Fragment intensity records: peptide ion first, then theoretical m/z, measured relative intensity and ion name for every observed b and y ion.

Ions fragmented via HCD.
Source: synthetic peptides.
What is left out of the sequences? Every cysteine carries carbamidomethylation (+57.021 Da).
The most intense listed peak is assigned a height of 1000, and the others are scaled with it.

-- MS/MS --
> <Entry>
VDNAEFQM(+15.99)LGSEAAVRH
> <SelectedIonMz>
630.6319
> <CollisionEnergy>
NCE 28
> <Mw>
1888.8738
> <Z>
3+
156.0768 | 390 [y1]
215.1026 | 560 [b2]
277.1639 | 30 [y5++]
312.1779 | 300 [y2]
329.1456 | 360 [b3]
385.2012 | 50 [y7++]
400.1827 | 170 [b4]
411.2463 | 180 [y3]
413.7119 | 110 [y8++]
470.2540 | 90 [y9++]
482.2834 | 330 [y4]
529.2253 | 120 [b5]
543.7717 | 200 [y10++]
553.3205 | 470 [y5]
607.8010 | 230 [y11++]
676.2937 | 50 [b6]
681.3351 | 830 [y12++]
682.3631 | 340 [y6]
745.8564 | 510 [y13++]
769.3951 | 290 [y7]
781.3750 | 390 [y14++]
804.3522 | 80 [b7]
826.4166 | 1000 [y8]
838.3965 | 640 [y15++]
895.9100 | 660 [y16++]
939.5007 | 370 [y9]
951.3876 | 100 [b8]
1086.5360 | 240 [y10]
1214.5946 | 90 [y11]
1361.6631 | 50 [y12]

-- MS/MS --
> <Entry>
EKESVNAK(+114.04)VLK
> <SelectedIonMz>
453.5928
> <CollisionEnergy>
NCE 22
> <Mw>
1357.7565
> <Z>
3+
147.1128 | 1000 [y1]
258.1448 | 90 [b2]
260.1969 | 680 [y2]
336.7238 | 290 [y5++]
359.2653 | 830 [y3]
393.7452 | 620 [y6++]
550.2908 | 160 [b9++]
551.3168 | 130 [y9++]
573.2878 | 200 [b5]
601.4032 | 760 [y4]
606.8328 | 350 [b10++]
672.4403 | 880 [y5]
687.3308 | 200 [b6]
786.4832 | 680 [y6]

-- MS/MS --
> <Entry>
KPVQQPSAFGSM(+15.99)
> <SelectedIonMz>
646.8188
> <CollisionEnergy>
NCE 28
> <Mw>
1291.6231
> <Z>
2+
166.0532 | 1000 [y1]
226.1550 | 60 [b2]
253.0853 | 600 [y2]
310.1067 | 520 [y3]
325.2234 | 90 [b3]
418.7349 | 10 [b8++]
453.2820 | 70 [b4]
457.1751 | 410 [y4]
492.2691 | 30 [b9++]
520.7798 | 60 [b10++]
528.2123 | 80 [y5]
581.3406 | 380 [b5]
615.2443 | 20 [y6]
678.3933 | 40 [b6]
712.2971 | 350 [y7]
765.4254 | 120 [b7]
836.4625 | 510 [b8]
840.3557 | 40 [y8]
968.4142 | 20 [y9]
983.5309 | 700 [b9]
1040.5524 | 390 [b10]
1127.5844 | 350 [b11]

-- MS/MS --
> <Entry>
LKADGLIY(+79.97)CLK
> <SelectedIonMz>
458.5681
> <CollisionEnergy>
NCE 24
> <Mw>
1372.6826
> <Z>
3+
147.1128 | 40 [y1]
242.1863 | 30 [b2]
260.1969 | 40 [y2]
299.6816 | 20 [b6++]
332.1322 | 30 [y4++]
388.6743 | 430 [y5++]
420.2275 | 90 [y3]
428.2504 | 30 [b4]
445.2163 | 30 [y6++]
485.2718 | 150 [b5]
598.3559 | 630 [b6]
630.8065 | 120 [y10++]
663.2572 | 1000 [y4]
711.4399 | 50 [b7]
776.3412 | 370 [y5]

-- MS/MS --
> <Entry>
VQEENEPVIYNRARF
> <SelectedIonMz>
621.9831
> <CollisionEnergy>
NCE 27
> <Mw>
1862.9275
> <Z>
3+
166.0863 | 40 [y1]
228.1343 | 180 [b2]
357.1768 | 20 [b3]
413.7196 | 10 [y6++]
470.2616 | 10 [y7++]
568.3222 | 130 [y9++]
632.8435 | 60 [y10++]
689.8649 | 130 [y11++]
754.3862 | 220 [y12++]
818.9075 | 1000 [y13++]
882.9368 | 80 [y14++]

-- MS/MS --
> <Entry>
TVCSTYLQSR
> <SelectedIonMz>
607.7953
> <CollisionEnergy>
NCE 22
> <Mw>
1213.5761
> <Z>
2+
175.1190 | 20 [y1]
201.1234 | 380 [b2]
262.1510 | 70 [y2]
361.1540 | 160 [b3]
390.2096 | 90 [y3]
448.1860 | 20 [b4]
503.2936 | 120 [y4]
507.7373 | 1000 [y8++]
549.2337 | 20 [b5]
557.2715 | 40 [y9++]
666.3569 | 150 [y5]
712.2971 | 10 [b6]
767.4046 | 160 [y6]
854.4366 | 330 [y7]
953.4397 | 10 [b8]
1014.4673 | 820 [y8]

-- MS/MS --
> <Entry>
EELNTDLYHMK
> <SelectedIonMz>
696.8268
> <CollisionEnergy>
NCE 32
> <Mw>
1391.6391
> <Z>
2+
147.1128 | 360 [y1]
259.0925 | 1000 [b2]
278.1533 | 420 [y2]
372.1765 | 160 [b3]
415.2122 | 730 [y3]
454.2207 | 100 [y7++]
486.2195 | 70 [b4]
511.2422 | 170 [y8++]
567.7842 | 160 [y9++]
578.2755 | 500 [y4]
691.3596 | 420 [y5]
806.3865 | 560 [y6]
907.4342 | 680 [y7]
1021.4772 | 910 [y8]
1134.5612 | 550 [y9]

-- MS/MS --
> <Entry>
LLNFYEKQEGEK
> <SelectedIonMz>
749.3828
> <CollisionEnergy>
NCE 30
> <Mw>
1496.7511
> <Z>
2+
147.1128 | 620 [y1]
227.1754 | 80 [b2]
276.1554 | 140 [y2]
333.1768 | 1000 [y3]
341.2183 | 100 [b3]
454.7475 | 20 [b7++]
462.2195 | 540 [y4]
488.2867 | 60 [b4]
590.2780 | 670 [y5]
611.8088 | 20 [b10++]
651.3501 | 40 [b5]
908.4876 | 310 [b7]
1036.5463 | 200 [b8]
1165.5887 | 230 [b9]
1222.6102 | 150 [b10]
1351.6528 | 310 [b11]

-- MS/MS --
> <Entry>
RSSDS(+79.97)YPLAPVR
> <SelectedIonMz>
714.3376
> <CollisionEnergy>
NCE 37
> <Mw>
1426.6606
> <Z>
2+
175.1190 | 1000 [y1]
244.1404 | 110 [b2]
331.1725 | 70 [b3]
371.2401 | 350 [y3]
442.2773 | 80 [y4]
446.1994 | 690 [b4]
652.4141 | 470 [y6]
815.4774 | 430 [y7]

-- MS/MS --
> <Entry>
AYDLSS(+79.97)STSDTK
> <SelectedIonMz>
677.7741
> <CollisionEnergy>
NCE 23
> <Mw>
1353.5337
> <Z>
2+
147.1128 | 60 [y1]
235.1077 | 430 [b2]
248.1605 | 130 [y2]
350.1347 | 940 [b3]
363.1874 | 50 [y3]
450.2195 | 90 [y4]
463.2187 | 200 [b4]
550.2507 | 220 [b5]
551.2672 | 130 [y5]
560.7239 | 120 [y10++]
638.2991 | 40 [y6]
642.2556 | 100 [y11++]
805.2975 | 380 [y7]
892.3295 | 1000 [y8]
1005.4136 | 380 [y9]
1120.4406 | 840 [y10]

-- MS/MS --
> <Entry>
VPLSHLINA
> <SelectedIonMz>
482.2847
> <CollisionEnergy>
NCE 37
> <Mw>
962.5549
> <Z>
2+
197.1284 | 250 [b2]
204.0979 | 1000 [y2]
267.6554 | 60 [b5++]
324.1974 | 60 [b6++]
397.2445 | 100 [b4]
430.2660 | 30 [y4]
432.7505 | 150 [y8++]
534.3035 | 540 [b5]
567.3250 | 140 [y5]
647.3875 | 540 [b6]
654.3569 | 170 [y6]
760.4716 | 80 [b7]
767.4410 | 130 [y7]
864.4938 | 180 [y8]

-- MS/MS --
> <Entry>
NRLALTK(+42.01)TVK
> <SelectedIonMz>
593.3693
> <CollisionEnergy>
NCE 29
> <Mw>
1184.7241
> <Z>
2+
147.1128 | 970 [y1]
246.1812 | 530 [y2]
271.1513 | 170 [b2]
347.2289 | 350 [y3]
384.2354 | 80 [b3]
420.2585 | 160 [b7++]
455.2725 | 210 [b4]
470.7823 | 550 [b8++]
517.3344 | 170 [y4]
520.3166 | 90 [b9++]
568.3566 | 470 [b5]
618.3821 | 240 [y5]
669.4042 | 360 [b6]
731.4662 | 170 [y6]
802.5033 | 200 [y7]
839.5098 | 600 [b7]
915.5873 | 310 [y8]
940.5574 | 930 [b8]
1039.6259 | 1000 [b9]

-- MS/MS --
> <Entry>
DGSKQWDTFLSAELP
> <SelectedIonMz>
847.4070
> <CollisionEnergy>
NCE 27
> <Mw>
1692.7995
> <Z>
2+
116.0706 | 780 [y1]
229.1547 | 580 [y2]
516.2413 | 160 [b5]
533.2354 | 370 [b9++]
589.7775 | 430 [b10++]
633.2935 | 380 [b11++]
702.3206 | 250 [b6]
733.3333 | 1000 [b13++]
817.3475 | 180 [b7]
918.3952 | 180 [b8]
1065.4636 | 500 [b9]
1178.5476 | 630 [b10]
1265.5797 | 240 [b11]
1336.6168 | 160 [b12]
1465.6594 | 490 [b13]
1578.7799 | 130 [y14]